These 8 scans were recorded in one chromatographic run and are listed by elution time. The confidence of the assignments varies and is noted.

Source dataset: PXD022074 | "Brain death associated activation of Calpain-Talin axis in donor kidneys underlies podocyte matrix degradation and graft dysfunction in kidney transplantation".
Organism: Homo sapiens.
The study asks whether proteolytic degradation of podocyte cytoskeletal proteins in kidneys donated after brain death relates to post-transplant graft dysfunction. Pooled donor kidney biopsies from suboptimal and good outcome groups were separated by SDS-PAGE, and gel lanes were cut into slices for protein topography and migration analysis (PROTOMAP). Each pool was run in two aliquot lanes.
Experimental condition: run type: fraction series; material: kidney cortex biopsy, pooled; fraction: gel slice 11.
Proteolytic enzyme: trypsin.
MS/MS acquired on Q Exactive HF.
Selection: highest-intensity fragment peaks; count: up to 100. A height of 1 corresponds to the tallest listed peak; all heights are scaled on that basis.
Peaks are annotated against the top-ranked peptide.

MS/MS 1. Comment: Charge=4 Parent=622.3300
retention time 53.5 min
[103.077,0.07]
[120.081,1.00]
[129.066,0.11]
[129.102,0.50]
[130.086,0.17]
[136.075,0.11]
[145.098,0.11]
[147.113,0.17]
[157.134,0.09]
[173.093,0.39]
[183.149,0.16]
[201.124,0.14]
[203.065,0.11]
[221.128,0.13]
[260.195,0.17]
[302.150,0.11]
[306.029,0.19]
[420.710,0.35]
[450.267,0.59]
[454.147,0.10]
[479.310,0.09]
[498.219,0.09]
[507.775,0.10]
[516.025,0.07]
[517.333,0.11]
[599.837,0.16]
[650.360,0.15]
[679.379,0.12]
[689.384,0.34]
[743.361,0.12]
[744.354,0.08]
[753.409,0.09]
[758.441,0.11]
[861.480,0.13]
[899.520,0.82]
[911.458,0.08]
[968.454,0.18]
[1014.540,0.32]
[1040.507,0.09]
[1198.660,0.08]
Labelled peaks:
147.113	y1 +K
260.195	y2 +I
517.333	y4 +KE
689.384	y6 +GD
899.520	y8 +PL
450.267	y8++
1014.540	y9 +D
507.775	y9++
1198.660	y11 +AL
599.837	y11++
650.360	y12++ +T
129.066	b2 +AG
679.379	b7
968.454	b10 +SSD
129.102	y1-H2O
130.086	y1-NH3
1040.507	b21-NH3++
145.098	int TA-CO
173.093	int TA
201.124	int IS
203.065	int SD
120.081	immonium F
Candidate sequences:
* AGPPKDISSDAFTALDPLGDKEIK picked at isotope +1 0.90
Neutral mass: 2485.291 Da (M+1 peak) | Residues the ladder does not order: A1-G2, P3-I7, S8-D10, A11-F12, A14-L15, P17-L18, G19-D20, K21-E22

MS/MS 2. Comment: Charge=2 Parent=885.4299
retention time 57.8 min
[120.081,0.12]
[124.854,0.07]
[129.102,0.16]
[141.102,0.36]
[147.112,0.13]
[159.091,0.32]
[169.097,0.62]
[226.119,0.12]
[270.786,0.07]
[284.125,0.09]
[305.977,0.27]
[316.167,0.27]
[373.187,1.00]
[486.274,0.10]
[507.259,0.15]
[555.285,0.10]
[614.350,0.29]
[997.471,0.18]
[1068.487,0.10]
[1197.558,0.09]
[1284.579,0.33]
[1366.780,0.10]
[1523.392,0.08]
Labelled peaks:
147.112	y1 +K
507.259	y4 +C[+57.0215]VT
997.471	y9
1197.558	y11 +EA
1284.579	y12 +S
169.097	b2 +[+26.0157]-AA
316.167	b3 +F
373.187	b4 +G
486.274	b5 +L
129.102	y1-H2O
555.285	b6-H2O
141.102	a2
120.081	immonium F
Candidate sequences:
* [+26.0157]-AAFGLSEAGFNTAC[+57.0215]VTK 0.85
* other 0.15
Neutral mass: 1768.845 Da | Residues the ladder does not order: A1-A2, E7-A8, G9-A13, C14-T16

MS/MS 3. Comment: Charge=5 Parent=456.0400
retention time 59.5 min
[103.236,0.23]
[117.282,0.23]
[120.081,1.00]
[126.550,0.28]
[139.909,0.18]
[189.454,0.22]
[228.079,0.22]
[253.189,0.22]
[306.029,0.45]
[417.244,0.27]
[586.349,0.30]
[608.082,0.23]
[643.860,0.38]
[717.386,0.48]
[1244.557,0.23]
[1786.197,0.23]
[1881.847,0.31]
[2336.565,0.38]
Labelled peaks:
417.244	y3 +LER
586.349	y9++
643.860	y10++ +D
717.386	y11++ +F
120.081	immonium F
Candidate sequences:
* LEFHQ[+0.9840]SVFDELRDKLLER picked at isotope +1 0.30
* LEFHQSVFDELRDKLLER picked at isotope +2 0.30
* other 0.40
Neutral mass: 2275.164 Da (M+1 peak)

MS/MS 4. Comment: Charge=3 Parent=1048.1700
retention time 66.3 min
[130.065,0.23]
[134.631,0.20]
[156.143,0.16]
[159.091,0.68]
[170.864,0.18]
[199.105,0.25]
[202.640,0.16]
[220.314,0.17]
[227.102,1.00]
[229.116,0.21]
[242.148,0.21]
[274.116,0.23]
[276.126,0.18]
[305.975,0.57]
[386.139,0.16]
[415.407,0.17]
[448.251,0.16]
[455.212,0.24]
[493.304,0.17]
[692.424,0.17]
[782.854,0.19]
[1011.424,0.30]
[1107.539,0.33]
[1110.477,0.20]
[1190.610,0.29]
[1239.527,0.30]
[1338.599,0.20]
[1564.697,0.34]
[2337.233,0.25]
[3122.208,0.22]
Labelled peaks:
1011.424	y9
1110.477	y10 +V
1239.527	y11 +E
1338.599	y12 +V
1564.697	y14 +PE
782.854	y14++
242.148	b2 +IQ
1190.610	b11
455.212	int EPEV
159.091	immonium W
Candidate sequences:
* IQLWGHGIAVDWAEPEVEVDEDTMSSVK picked at isotope +2 0.90
Neutral mass: 3141.488 Da (M+2 peak) | Residues the ladder does not order: I1-Q2, L3-D11, W12-E14, P15-E16, D20-K28

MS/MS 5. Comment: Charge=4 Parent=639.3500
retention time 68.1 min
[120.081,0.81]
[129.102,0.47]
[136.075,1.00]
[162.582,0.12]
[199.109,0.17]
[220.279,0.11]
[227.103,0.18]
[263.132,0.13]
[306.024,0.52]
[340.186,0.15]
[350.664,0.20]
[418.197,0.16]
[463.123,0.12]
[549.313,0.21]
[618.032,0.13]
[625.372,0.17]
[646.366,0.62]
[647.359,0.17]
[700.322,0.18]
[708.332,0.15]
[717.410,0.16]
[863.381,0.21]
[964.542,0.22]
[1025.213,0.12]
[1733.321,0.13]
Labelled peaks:
646.366	y6
717.410	y7 +A
549.313	b5
120.081	immonium F
Candidate sequences:
* KVSSFEVFLKEVTGGVQAPFGAVR picked at isotope +2 0.45
* KVSSFEVFLKEVTGGVQ[+0.9840]APFGAVR picked at isotope +1 0.15
* other 0.40
Neutral mass: 2553.371 Da (M+2 peak)

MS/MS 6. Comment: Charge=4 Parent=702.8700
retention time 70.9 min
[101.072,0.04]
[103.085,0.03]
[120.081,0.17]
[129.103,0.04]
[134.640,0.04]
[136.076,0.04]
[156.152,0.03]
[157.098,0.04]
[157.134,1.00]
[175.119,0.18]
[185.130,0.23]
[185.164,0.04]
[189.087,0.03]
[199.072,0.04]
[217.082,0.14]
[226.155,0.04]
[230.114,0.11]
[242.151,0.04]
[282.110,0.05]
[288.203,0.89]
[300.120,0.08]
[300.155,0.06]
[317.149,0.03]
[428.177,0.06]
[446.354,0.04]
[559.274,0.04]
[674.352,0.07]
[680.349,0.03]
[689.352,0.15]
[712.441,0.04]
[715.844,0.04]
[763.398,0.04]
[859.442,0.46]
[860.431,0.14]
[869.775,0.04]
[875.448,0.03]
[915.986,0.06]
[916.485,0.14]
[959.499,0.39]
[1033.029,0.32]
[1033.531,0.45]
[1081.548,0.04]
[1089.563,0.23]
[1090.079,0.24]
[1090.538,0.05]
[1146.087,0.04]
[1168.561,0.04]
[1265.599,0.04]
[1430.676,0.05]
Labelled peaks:
175.119	y1 +R
288.203	y2 +I
689.352	y10++
859.442	y13++ +PKD
915.986	y14++ +L
959.499	y15++ +S
1033.029	y16++ +F
1089.563	y17++ +L
185.130	b2 +AI
300.155	b3 +D
680.349	y10-H2O++
157.134	a2
189.087	int DT-CO
199.072	int DT-H2O
217.082	int DT
226.155	int PK
230.114	int TQ
242.151	int QL
101.072	immonium Q
120.081	immonium F
916.485	y14++ M+1
1033.531	y16++ M+1
Candidate sequences:
* AIDTTQLFSLPKDFWEQEVRDIR picked at isotope +1 0.90
Neutral mass: 2807.451 Da (M+1 peak) | Residues the ladder does not order: A1-I2, T4-Q6, P11-D13, F14-D21

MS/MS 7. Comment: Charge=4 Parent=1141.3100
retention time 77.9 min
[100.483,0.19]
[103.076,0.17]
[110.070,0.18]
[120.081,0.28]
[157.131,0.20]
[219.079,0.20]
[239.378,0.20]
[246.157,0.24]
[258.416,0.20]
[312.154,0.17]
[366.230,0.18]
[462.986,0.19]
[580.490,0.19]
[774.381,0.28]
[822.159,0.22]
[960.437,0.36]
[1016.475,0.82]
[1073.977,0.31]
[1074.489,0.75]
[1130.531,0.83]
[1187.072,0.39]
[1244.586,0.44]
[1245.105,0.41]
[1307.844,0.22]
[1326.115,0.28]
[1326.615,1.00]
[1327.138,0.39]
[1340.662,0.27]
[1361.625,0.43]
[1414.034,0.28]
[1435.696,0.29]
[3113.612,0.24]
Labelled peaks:
246.157	y2 +AR
1016.475	y17++
1130.531	y19++ +LD
1187.072	y20++ +L
1244.586	y21++ +D
1326.115	y22++ +Y
1361.625	y23++ +A
312.154	int DPV
110.070	immonium H
120.081	immonium F
1326.615	y22++ M+1
Candidate sequences:
* AADPVSPLLHELTFQAM[+15.9949]AYDLLDIEQDTYRYETTGLSEAR picked at isotope +3 0.55
* other 0.45
Neutral mass: 4561.211 Da (M+3 peak)

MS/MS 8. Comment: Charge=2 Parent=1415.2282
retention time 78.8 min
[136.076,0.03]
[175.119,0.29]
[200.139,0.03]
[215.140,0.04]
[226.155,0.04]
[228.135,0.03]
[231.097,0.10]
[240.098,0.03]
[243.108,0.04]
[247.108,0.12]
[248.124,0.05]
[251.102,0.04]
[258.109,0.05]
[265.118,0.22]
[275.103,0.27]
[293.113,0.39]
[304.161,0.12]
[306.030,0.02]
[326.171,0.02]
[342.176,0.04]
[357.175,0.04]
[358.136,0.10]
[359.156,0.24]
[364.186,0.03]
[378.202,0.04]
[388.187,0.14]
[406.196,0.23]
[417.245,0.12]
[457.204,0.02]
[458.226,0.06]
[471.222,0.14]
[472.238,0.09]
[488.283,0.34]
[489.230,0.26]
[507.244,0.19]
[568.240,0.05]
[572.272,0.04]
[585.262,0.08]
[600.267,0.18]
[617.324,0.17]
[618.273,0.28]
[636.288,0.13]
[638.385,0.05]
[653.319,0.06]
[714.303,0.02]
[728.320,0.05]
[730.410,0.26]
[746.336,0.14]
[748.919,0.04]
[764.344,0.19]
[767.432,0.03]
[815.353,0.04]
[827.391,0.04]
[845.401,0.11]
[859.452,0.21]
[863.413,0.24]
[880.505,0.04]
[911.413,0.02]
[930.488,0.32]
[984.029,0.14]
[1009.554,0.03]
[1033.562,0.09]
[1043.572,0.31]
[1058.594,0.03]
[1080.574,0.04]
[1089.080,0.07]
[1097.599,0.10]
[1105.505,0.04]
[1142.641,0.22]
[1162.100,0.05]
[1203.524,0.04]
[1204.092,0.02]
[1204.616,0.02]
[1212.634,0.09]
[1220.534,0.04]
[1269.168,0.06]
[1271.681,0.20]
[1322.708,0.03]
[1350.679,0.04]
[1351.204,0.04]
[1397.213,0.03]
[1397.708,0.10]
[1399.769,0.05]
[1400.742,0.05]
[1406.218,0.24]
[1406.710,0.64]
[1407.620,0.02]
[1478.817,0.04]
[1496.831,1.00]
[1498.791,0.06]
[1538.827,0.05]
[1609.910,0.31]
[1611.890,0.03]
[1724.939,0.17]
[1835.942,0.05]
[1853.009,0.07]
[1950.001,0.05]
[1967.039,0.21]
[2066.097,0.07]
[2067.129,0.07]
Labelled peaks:
175.119	y1 +R
304.161	y2 +E
417.245	y3 +L
488.283	y4 +A
617.324	y5 +E
730.410	y6 +L
859.452	y7 +E
930.488	y8 +A
1043.572	y9 +L
1142.641	y10 +V
1271.681	y11 +E
1399.769	y12 +K
1496.831	y13 +P
748.919	y13++
1609.910	y14 +L
1724.939	y15 +D
1853.009	y16 +Q
1967.039	y17 +N
984.029	y17++
2066.097	y18 +V
1033.562	y18++
1162.100	y20++ +EQ
1212.634	y21++ +T
1269.168	y22++ +L
293.113	b2 +[+42.0106]-SY
406.196	b3 +L
507.244	b4 +T
636.288	b5 +E
764.344	b6 +Q
863.413	b7 +V
1105.505	b9 +NQ
1220.534	b10 +D
1478.817	y13-H2O
1950.001	y17-NH3
1089.080	y19-NH3++
275.103	b2-H2O
388.187	b3-H2O
489.230	b4-H2O
618.273	b5-H2O
746.336	b6-H2O
845.401	b7-H2O
1203.524	b10-NH3
265.118	a2
378.202	a3
1406.218	parent-H2O++
1406.710	parent-NH3++
200.139	int QV-CO
215.140	int LT
226.155	int PK
228.135	int QV
231.097	int TE
240.098	int EQ-H2O
243.108	int NQ
258.109	int EQ
326.171	int DLP
342.176	int QVN
357.175	int EQV
358.136	int NQD
359.156	int TEQ
457.204	int VNQD
458.226	int TEQV
471.222	int EQVN
472.238	int LTEQ
638.385	int PKEVLA
136.076	immonium Y
Candidate sequences:
* [+42.0106]-SYLTEQVNQDLPKEVLAELEALER 0.90
Neutral mass: 2828.442 Da | Residues the ladder does not order: S1-Y2